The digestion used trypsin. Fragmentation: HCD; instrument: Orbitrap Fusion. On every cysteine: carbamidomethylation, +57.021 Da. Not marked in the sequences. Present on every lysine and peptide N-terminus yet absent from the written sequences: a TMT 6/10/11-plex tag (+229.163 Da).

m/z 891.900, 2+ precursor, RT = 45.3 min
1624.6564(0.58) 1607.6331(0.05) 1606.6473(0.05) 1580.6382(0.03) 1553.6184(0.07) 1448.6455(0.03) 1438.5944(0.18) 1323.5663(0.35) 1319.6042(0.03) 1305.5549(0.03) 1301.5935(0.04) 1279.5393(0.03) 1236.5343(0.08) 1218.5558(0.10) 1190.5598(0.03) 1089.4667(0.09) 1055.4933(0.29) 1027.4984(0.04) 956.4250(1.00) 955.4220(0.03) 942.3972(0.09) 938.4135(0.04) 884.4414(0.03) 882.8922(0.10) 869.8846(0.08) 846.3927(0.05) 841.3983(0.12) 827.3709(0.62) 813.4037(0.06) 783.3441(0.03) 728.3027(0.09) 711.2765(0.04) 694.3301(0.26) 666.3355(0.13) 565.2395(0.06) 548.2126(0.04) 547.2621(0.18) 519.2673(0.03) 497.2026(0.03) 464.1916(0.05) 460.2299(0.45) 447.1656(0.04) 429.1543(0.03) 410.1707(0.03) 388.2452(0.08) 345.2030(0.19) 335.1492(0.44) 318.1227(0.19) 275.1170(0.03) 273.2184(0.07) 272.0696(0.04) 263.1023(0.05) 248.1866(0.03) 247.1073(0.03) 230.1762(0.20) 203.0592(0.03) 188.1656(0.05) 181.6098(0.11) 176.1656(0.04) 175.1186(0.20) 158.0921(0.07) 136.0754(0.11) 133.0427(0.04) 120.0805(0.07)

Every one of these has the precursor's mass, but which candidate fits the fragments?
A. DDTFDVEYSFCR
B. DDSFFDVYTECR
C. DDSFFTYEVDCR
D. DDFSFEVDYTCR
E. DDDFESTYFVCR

Candidate B. Matching b and y ions: 8 for A, 20 for B, 13 for C, 11 for D and 7 for E.

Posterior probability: 99%
Marked peaks: Imm-F = 120.0805; Imm-C(cam) = 133.0427; Imm-Y = 136.0754; y1-NH3 = 158.0921; y1 = 175.1186; internal-FD = 263.1023; y2-NH3 = 318.1227; y2 = 335.1492; internal-FFD = 410.1707; y3-NH3 = 447.1656; b2 = 460.2299; y3 = 464.1916; internal-DSFF = 497.2026; a3 = 519.2673; b3 = 547.2621; y4-NH3 = 548.2126; y4 = 565.2395; b4 = 694.3301; y5-NH3 = 711.2765; y5 = 728.3027; a5 = 813.4037; y6 = 827.3709; b5 = 841.3983; parent-H2O++ = 882.8922; b6-H2O = 938.4135; y7 = 942.3972; b6 = 956.4250; a7 = 1027.4984; b7 = 1055.4933; y8 = 1089.4667; a8 = 1190.5598; b8 = 1218.5558; y9 = 1236.5343; b9-H2O = 1301.5935; y10-H2O = 1305.5549; b9 = 1319.6042; y10 = 1323.5663; y11 = 1438.5944; b10 = 1448.6455